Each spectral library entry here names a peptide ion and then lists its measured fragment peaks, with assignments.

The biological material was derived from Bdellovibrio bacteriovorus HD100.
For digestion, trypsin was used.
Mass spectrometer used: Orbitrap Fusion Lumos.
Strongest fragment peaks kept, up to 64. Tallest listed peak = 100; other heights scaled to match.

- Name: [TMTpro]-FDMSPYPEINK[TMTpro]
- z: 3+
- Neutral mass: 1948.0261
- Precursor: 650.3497
120.081; 34 "imm F"
219.112; 4
226.810; 3
226.826; 20
227.102; 22
230.170; 26
233.128; 6
233.181; 10
264.664; 3
276.134; 3
278.661; 5
305.214; 22 "cleaved tag"
323.225; 22
336.175; 4
346.208; 7
378.545; 5
378.880; 6
384.189; 7
388.288; 16
434.574; 24
434.909; 47
440.912; 24
441.246; 27
451.320; 100 "y1"
473.263; 24
473.597; 25
496.954; 18
497.288; 28
506.286; 21
506.620; 36
522.357; 62
555.643; 9
565.362; 38 "y2"
567.310; 28 "b2"
593.394; 7
603.349; 14
617.349; 22 "y8-H2O^2+"
617.850; 23 "y8-H2O^2+ 13C"
652.360; 27
660.864; 33
661.368; 41
678.447; 20 "y3"
744.927; 17
745.430; 26
758.925; 41
759.426; 67
767.371; 25 "b4-H2O"
785.382; 36 "b4"
807.486; 6 "y4"
818.962; 11
832.456; 7
832.961; 15
847.451; 10
868.477; 6
896.987; 8
904.541; 15 "y5"
911.497; 3
925.505; 5
1006.537; 4
1017.497; 8 "a6"
1045.495; 12 "b6"
1360.715; 4
1362.728; 3
1695.873; 3
ID confidence: secure, 99%

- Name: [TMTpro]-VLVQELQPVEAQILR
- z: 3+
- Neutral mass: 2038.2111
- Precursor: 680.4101
120.080; 7
166.086; 8
169.133; 4
226.811; 9
226.826; 33
230.170; 4
231.113; 5
243.134; 4
258.108; 4
260.105; 7
276.133; 24
277.117; 18
294.144; 9
305.213; 7 "cleaved tag"
308.721; 5
350.898; 4
369.262; 4
374.577; 6
388.287; 9
404.281; 10 "b1"
425.805; 8
451.320; 5
463.275; 4 "y8^2+"
490.324; 17
517.365; 28 "b2"
525.343; 7
525.844; 24
547.363; 4
548.336; 4
560.859; 13
561.361; 75
567.308; 5
616.432; 26 "b3"
617.903; 41
618.395; 38
653.423; 14
661.073; 13
661.407; 51
684.751; 13
685.086; 41
710.936; 16
718.767; 14
727.766; 28
728.101; 100
729.424; 12 "y6"
744.494; 12 "b4"
748.414; 7
756.463; 6
765.794; 16
828.490; 6 "y7"
873.534; 19 "b5"
877.459; 4
911.041; 9
913.042; 5
925.542; 51 "y8"
932.560; 5
946.557; 7
986.619; 6 "b6"
1010.582; 5
1011.082; 22
1013.082; 9
1036.579; 4 "y9-NH3"
1053.606; 8 "y9"
1091.652; 4
ID confidence: secure, 99%

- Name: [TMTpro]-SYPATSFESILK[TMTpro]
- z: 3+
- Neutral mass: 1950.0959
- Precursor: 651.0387
120.080; 37 "imm F"
207.112; 9 "int SF-CO"
226.817; 20
226.833; 3
230.169; 8
235.107; 8 "int SF"
249.123; 3 "int FE-CO"
252.134; 5
274.691; 6
277.117; 8 "int FE"
305.214; 8 "cleaved tag"
326.684; 21
346.139; 15 "int SFE-H2O"
359.028; 5
362.203; 13
364.148; 6 "int SFE"
388.240; 5
392.246; 12 "b1"
403.721; 11
412.726; 7
433.239; 4
438.232; 28
447.237; 22
451.319; 96 "y1"
520.772; 5
527.312; 7 "a2"
537.297; 6 "b2-H2O"
548.372; 36
555.308; 69 "b2"
564.403; 100 "y2"
619.409; 8
661.383; 16
677.487; 9 "y3"
694.377; 5
695.403; 5 "a4"
723.398; 38 "b4"
745.223; 2
749.448; 2
764.518; 17 "y4"
774.467; 27
796.448; 2 "a5"
806.435; 9 "b5-H2O"
824.445; 19 "b5"
887.550; 23
893.467; 35 "b6-H2O"
893.562; 5 "y5"
911.475; 32 "b6"
950.552; 2
1000.633; 3
1001.638; 4
1041.526; 1
1058.542; 3 "b7"
1099.710; 1
1148.596; 1
1187.594; 2 "b8"
1188.586; 3
1209.824; 1
1256.613; 15 "b9-H2O"
1274.619; 2 "b9"
1275.618; 2 "b9 13C"
ID confidence: secure, 99%

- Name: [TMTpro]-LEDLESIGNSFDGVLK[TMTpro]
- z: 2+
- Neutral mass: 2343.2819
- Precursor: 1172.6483
117.871; 5
226.822; 100
230.170; 5
260.832; 5
305.215; 5 "cleaved tag"
357.095; 4
387.278; 4
418.298; 9 "b1"
451.320; 20 "y1"
547.341; 6 "b2"
564.404; 15 "y2"
643.427; 4
662.369; 27 "b3"
720.494; 28 "y4"
745.295; 7
747.453; 4 "a4"
775.448; 12 "b4"
835.528; 5 "y5"
904.491; 15 "b5"
973.519; 7 "b6-H2O"
991.527; 18 "b6"
1086.597; 6 "b7-H2O"
1104.616; 10 "b7"
1156.051; 7
1161.625; 5 "b8"
1163.644; 7 "precursor-H2O^2+"
1240.681; 14 "y9"
1276.158; 5
1440.796; 9 "y11"
1510.776; 5
1624.809; 10 "b12"
1654.696; 5
1686.948; 5
2260.071; 6
2340.810; 7
ID confidence: secure, 99%